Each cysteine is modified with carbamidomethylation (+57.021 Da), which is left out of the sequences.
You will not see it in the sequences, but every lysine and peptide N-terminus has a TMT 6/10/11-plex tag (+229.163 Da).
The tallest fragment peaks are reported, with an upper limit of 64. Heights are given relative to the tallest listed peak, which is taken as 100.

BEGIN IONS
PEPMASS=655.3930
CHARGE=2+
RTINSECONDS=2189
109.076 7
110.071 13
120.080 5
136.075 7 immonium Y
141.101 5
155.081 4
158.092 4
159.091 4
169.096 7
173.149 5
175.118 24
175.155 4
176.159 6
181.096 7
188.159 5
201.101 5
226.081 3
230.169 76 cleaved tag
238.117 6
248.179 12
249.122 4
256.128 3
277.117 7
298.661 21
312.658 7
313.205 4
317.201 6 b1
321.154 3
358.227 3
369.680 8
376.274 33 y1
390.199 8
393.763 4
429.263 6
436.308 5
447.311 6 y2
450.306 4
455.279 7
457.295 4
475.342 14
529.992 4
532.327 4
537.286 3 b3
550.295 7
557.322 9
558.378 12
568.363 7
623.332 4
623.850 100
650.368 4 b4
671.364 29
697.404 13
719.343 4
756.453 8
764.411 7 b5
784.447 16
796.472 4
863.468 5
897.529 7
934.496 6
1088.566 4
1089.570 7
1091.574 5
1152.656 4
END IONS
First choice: SYGLNVAK (90%)
Monoisotopic mass: 1308.7807 Da; Explained intensity: 22%; Cleavages seen: 6 of 7; Source protein: DNA mismatch repair protein Msh3 (Msh3, P13705); Species: Mus musculus; Measured neutral mass: 1308.771 Da

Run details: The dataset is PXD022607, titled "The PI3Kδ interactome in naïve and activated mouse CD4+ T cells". The biological source of the sample is Mus musculus. The sample: material: CD4+ T cell blasts; extract: streptavidin affinity purification; mixed: p110δ-AviTag vs control pull-down, unstimulated vs TCR-stimulated. Cleavage enzyme: trypsin. Instrument: Q Exactive Plus, HCD.